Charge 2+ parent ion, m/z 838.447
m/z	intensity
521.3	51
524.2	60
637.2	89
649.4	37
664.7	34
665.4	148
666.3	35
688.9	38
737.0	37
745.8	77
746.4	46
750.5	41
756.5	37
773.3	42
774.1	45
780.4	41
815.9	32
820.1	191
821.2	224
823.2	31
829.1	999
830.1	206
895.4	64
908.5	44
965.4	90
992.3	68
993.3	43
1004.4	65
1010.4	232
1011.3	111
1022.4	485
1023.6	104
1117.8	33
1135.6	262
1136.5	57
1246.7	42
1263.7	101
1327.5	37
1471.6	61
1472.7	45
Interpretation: GQNLQIGGSATKTATTK
Reliability: 0.99
Modifications: none
Formula: C69H122N22O26
Theoretical neutral mass: 1674.8901 Da
Matched intensity: 69%
Cleavages seen: 10 of 16
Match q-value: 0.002
Protein's organism: Lactiplantibacillus plantarum
Neutral mass: 1674.879 Da
Stretches of unproven order: G1-Q2, G8-S9, A10-T11, T13-A14, T15-K17
Identified fragments:
- 521.3: y5
- 524.2: b5-NH3
- 637.2: b6-NH3
- 649.4: y6
- 688.9: y14(2+)
- 745.8: y15(2+)
- 821.2: y8
- 829.1: parent-H2O(2+)
- 965.4: y10
- 1004.4: y11-H2O
- 1010.4: b11-NH3
- 1011.3: b11-NH3 13C
- 1022.4: y11
- 1117.8: y12-H2O
- 1135.6: y12
- 1136.5: y12 13C
- 1246.7: y13-NH3
- 1263.7: y13
- 1327.5: b14

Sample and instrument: The sample analysed here came from Lactiplantibacillus plantarum WCFS1. The sample: strain: WCFS1; material: culture supernatant proteins; medium: chemically defined medium; extract: TCA precipitation, SDS-PAGE gel slices; genotype: lgt deletion mutant; fraction: gel slice 5. The digest was prepared with trypsin. Note that the data were acquired on LTQ Orbitrap with CID fragmentation. Fragments were measured at unit resolution, so match them within 0.5 m/z.